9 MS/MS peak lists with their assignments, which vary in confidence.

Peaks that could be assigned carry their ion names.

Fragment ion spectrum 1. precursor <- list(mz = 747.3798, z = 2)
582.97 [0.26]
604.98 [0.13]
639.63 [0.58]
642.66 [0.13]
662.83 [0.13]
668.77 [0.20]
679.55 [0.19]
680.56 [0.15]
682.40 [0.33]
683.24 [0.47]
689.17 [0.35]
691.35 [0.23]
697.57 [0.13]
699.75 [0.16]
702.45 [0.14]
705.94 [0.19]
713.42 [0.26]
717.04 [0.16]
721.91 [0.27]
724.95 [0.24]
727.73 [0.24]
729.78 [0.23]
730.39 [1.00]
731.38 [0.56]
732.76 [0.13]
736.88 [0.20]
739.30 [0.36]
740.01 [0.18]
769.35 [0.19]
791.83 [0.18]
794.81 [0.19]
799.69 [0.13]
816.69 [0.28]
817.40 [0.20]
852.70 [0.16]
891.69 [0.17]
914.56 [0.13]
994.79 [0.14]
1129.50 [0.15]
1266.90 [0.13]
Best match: no confident match

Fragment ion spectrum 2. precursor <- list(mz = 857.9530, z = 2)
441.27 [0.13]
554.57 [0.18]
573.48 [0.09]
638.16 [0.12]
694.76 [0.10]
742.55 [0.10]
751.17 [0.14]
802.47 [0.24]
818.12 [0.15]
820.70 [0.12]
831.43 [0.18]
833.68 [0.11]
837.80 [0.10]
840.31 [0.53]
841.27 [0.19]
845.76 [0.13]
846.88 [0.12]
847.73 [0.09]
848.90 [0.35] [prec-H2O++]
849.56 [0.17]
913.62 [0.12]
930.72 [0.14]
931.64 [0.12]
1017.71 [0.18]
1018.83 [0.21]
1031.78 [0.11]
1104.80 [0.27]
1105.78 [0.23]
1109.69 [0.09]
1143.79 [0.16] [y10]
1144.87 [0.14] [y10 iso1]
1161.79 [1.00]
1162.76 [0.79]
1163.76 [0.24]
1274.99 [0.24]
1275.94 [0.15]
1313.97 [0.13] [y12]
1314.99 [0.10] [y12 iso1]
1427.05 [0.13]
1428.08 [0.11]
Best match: [+42.0106]-MIDAVLVMNTQGKPR
Confidence: outside chance

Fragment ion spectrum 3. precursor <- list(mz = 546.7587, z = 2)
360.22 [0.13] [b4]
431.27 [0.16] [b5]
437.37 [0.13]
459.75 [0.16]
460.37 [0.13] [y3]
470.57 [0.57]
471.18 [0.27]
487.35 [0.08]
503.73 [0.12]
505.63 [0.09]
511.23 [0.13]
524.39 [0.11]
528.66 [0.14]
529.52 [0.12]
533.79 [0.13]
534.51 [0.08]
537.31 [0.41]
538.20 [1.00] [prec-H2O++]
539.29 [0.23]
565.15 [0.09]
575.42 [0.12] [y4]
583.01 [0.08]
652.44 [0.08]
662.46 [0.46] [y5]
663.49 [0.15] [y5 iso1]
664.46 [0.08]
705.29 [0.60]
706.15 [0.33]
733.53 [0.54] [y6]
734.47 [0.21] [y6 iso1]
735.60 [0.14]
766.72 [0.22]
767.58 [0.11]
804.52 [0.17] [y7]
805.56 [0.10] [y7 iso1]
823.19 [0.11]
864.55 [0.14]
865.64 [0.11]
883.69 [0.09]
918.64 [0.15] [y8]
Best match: SSNAASDWVR
Confidence: secure
Explained intensity: 40%

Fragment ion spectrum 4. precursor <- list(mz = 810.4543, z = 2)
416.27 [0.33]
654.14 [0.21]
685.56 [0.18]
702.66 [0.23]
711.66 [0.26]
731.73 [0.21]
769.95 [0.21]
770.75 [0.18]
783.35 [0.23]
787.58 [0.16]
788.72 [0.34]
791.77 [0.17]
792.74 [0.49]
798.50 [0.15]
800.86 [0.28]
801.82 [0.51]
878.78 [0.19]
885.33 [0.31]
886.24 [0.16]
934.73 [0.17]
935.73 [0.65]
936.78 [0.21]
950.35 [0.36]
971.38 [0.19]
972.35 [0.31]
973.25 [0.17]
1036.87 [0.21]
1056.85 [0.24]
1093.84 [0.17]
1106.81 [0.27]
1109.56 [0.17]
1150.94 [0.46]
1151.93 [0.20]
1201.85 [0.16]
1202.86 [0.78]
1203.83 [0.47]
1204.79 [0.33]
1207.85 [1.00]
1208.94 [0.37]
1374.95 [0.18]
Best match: no confident match

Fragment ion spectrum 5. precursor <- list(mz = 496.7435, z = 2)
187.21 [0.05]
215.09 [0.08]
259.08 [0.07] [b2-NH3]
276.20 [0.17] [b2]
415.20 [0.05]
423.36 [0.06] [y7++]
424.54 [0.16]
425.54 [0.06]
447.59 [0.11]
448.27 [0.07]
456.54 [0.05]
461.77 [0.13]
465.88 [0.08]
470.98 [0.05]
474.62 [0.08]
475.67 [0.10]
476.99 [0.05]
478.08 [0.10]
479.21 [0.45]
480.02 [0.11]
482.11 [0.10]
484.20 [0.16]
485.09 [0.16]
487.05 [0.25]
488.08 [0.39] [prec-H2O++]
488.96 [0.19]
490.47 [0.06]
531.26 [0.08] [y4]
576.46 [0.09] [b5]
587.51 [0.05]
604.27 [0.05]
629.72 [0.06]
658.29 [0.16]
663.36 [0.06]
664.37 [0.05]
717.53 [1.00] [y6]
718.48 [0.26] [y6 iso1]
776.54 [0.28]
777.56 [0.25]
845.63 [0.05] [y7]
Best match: FQGENLER
Confidence: uncertain

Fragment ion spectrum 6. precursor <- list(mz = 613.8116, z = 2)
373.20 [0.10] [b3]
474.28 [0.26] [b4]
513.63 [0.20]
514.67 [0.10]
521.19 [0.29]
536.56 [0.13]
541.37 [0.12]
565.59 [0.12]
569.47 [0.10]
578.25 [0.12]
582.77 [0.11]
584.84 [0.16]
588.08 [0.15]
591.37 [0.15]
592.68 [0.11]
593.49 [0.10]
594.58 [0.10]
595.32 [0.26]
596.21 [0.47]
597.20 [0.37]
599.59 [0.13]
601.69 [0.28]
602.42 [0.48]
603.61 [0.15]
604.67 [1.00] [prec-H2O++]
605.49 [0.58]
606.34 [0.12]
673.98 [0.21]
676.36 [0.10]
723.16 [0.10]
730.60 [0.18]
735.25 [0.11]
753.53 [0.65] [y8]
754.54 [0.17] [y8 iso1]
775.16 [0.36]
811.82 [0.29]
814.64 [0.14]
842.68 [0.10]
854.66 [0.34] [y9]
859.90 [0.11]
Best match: DAWTPANGPVAK
Confidence: outside chance

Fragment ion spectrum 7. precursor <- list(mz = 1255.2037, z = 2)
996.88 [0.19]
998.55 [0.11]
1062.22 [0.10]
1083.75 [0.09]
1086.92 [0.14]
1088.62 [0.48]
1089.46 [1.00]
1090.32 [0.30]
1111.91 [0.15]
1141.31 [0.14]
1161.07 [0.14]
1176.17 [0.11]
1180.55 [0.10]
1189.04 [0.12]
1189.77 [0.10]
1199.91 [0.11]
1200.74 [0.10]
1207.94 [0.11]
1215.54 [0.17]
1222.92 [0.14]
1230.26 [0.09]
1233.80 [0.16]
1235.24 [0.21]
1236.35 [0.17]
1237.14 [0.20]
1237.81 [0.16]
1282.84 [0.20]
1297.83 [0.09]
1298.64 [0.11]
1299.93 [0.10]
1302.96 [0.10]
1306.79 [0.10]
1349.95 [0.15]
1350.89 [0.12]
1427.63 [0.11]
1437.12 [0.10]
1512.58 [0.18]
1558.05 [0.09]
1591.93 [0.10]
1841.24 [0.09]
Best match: no peptide assigned

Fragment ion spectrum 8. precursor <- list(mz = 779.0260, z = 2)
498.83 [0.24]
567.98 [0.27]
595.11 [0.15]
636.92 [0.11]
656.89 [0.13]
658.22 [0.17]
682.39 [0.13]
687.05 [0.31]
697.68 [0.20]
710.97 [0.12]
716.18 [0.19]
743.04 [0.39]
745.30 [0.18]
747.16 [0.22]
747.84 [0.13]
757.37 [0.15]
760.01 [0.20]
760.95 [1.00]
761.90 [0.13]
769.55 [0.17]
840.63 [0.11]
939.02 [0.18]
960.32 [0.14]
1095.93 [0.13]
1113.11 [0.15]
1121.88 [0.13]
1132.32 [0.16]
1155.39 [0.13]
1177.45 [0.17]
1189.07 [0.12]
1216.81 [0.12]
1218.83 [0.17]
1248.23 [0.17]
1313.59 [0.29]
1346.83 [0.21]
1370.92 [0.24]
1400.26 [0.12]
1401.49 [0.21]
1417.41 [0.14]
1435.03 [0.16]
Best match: unknown

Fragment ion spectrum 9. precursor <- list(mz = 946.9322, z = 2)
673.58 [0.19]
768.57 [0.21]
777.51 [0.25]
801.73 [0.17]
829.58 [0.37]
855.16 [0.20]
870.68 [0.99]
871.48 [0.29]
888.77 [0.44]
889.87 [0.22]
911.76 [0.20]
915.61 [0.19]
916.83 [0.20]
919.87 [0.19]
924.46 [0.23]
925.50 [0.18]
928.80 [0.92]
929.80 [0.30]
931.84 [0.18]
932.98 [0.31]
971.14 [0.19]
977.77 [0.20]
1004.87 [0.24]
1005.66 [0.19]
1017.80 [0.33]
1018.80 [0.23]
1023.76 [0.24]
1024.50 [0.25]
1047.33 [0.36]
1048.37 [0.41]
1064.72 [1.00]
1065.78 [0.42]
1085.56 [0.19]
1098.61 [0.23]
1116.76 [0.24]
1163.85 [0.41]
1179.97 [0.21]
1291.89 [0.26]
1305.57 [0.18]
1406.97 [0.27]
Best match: no confident match

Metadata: The sample was obtained from Selaginella moellendorffii. Proteins were proteolysed with trypsin. Data acquired on Orbitrap Fusion Lumos. The fragment scans are low resolution (about ±0.5 m/z).